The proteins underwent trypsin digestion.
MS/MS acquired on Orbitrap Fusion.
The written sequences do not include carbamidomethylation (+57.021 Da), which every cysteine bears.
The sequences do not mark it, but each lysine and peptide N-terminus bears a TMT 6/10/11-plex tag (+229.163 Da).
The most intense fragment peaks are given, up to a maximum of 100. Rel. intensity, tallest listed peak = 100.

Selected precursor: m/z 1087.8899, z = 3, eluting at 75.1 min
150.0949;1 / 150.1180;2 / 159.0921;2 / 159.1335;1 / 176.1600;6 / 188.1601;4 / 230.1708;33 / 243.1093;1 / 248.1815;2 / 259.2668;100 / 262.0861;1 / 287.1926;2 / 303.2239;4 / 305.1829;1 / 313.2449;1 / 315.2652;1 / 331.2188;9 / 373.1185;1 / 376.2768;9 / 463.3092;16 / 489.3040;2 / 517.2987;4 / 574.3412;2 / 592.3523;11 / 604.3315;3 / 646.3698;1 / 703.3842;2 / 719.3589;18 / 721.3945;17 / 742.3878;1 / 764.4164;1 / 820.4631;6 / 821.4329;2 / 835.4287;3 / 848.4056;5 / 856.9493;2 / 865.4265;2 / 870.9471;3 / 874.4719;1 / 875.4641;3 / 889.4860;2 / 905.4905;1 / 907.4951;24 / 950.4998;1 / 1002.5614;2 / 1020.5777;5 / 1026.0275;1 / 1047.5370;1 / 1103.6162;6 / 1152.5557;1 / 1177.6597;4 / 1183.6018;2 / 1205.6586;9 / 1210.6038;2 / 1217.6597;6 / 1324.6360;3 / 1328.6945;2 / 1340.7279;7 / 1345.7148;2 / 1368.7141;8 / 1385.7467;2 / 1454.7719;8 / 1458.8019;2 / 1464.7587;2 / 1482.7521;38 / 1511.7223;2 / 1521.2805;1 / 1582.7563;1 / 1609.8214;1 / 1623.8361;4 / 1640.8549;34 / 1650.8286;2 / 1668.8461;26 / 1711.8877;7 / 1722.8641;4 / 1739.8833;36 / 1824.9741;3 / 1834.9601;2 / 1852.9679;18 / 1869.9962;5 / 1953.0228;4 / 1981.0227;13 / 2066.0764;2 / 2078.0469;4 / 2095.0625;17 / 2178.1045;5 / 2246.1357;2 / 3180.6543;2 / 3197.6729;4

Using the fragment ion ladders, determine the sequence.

The precursor's neutral mass is 3260.648 Da, given m/z 1087.8899 and charge 3+.

y ions read from the C-terminal end; the starting point is water plus a proton (19.018):
y1 376.2768: +357.2590 = K(+229.16)
y2 463.3092: +87.0324 = S
y3 592.3523: +129.0431 = E
y4 721.3945: +129.0422 = E
y5 820.4631: +99.0686 = V
y6 907.4951: +87.0320 = S
y7 1020.5777: +113.0826 = L/I
The whole peptide (MH+) lies 2241.08 above the last y ion, matching an unassigned stretch

b series, read from the N-terminus, beginning at a proton (1.007):
b1 331.2188: +330.2115 = T with the terminal +229.16
b2 517.2987: +186.0799 = W
b3 604.3315: +87.0328 = S
b4 719.3589: +115.0274 = D
b5 848.4056: +129.0467 = E
b6 1205.6586: +357.2530 = K(+229.16)
b7 1368.7141: +163.0555 = Y
b9 1668.8461: +300.1320 = possibly H + Y, or N + W
b10 1739.8833: +71.0372 = A
b11 1852.9679: +113.0846 = L/I
b12 1981.0227: +128.0548 = Q
b13 2095.0625: +114.0398 = N

Across the two ladders, b 2095.0625 to the complement of y 1020.5777: 147.02 = M(+15.99)

Together the steps give TWSDEKY<300.1320>ALQNM(+15.99)LSVEESK, with each open stretch written as its mass. L stands for leucine or isoleucine, which have the same mass.

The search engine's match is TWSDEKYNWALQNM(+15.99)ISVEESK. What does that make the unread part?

300.1320 = NW (calculated 300.122)
Total: 3260.663 Da calculated, 3260.648 Da from the precursor.

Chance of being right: 99%
Peak assignments:
b10 1739.8833
a9 1640.8549
whole tag 230.1708
b9 1668.8461
y6 907.4951
b11 1852.9679
b4 719.3589
b13 2095.0625
y4 721.3945
y2 463.3092
b12 1981.0227
y3 592.3523
b1 331.2188
y1 376.2768
b6 1205.6586
b7 1368.7141
a10 1711.8877
a7 1340.7279
y5 820.4631
y8-CH4SO 1103.6162
y9-CH4SO 1217.6597
y7 1020.5777
b14-CH4SO 2178.1045
b5 848.4056
b13-NH3 2078.0469
a6 1177.6597
b10-NH3 1722.8641
a1 303.2239
a12 1953.0228
b2 517.2987
a11 1824.9741
b3 604.3315
b9-H2O 1650.8286
b8-H2O 1464.7587
a2 489.3040
y4-H2O 703.3842
y3-H2O 574.3412
y10-CH4SO 1345.7148
y6-H2O 889.4860
b11-H2O 1834.9601
y11-CH4SO 1458.8019
imm(W) 159.0921
y7-H2O 1002.5614
EKYN internal 764.4164
NM(+15.99) internal 262.0861
QN internal 243.1093